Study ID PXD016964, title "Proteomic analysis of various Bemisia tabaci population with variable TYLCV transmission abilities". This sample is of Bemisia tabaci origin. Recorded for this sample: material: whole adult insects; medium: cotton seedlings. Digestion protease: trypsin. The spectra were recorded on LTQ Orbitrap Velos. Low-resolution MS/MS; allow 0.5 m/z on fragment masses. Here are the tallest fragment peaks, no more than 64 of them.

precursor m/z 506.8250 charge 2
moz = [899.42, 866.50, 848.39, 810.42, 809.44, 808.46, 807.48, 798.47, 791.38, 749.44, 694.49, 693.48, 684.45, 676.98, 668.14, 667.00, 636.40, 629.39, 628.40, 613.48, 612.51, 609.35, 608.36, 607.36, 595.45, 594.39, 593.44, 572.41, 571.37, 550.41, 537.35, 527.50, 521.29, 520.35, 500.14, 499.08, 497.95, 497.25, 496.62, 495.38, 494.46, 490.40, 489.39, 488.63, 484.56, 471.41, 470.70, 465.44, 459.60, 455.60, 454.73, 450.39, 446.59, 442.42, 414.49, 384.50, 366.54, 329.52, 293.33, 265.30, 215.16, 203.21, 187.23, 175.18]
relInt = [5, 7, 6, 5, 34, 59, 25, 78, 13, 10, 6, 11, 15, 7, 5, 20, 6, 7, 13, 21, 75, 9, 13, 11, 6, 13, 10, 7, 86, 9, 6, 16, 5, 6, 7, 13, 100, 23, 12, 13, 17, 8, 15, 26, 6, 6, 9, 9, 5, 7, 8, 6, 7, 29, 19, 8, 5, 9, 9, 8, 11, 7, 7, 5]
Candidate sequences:
#1 LTNIPTIIK	secure, 99%
Molecular formula: C47H85N11O13 | Share of listed intensity explained: 30% | Bonds covered: 5 of 8 | Order not fixed by the main ion series: P5-I8
Labelled peaks: 571.37: y5 | 684.45: y6 | 798.47: y7 | 450.39: y8++ | 215.16: b2 | 866.50: b8 | 187.23: a2 | 497.95: precursor-H2O++ | 572.41: y5 isotope